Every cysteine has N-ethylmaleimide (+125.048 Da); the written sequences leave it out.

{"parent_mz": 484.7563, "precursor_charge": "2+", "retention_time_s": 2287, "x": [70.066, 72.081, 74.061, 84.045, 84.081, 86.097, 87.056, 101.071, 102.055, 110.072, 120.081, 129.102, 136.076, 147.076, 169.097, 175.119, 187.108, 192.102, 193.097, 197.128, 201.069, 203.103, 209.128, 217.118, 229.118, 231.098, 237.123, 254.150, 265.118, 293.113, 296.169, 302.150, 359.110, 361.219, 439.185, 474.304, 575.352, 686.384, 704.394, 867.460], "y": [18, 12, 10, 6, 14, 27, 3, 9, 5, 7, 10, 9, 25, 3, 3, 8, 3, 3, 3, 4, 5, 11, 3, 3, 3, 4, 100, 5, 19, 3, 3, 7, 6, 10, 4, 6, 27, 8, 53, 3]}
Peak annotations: 175.12 y1 +R, 361.22 y3 +SV, 474.30 y4 +I, 575.35 y5 +T, 704.39 y6 +E, 867.46 y7 +Y, 265.12 b2 +TY, 686.38 y6-H2O, 74.06 a1, 237.12 a2, 169.10 int(SV-H2O), 187.11 int(SV), 203.10 int(ET-CO), 231.10 int(ET), 293.11 int(YE), 72.08 V immonium, 84.05 E-H2O immonium, 86.10 L/I immonium, 102.06 E immonium, 136.08 Y immonium
Hits: {"TYETISVR": "high"}
Elemental formula: C42H69N11O15
Precursor error: +0.6 ppm
Explained intensity: 74%
Backbone bonds with an ion: 6 of 7
Taxon: Caenorhabditis elegans
Observed mass: 967.498 Da
Residues the ladder does not order: S6-V7

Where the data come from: Sample source (organism): Caenorhabditis elegans. The sample: material: whole worms; genotype: wild type; time: day 5 of adulthood; extract: diGly (K-ε-GG) peptide enrichment; treatment: vector RNAi (control). Protein cleavage by trypsin. Instrument: Q Exactive HF (fragmentation by HCD).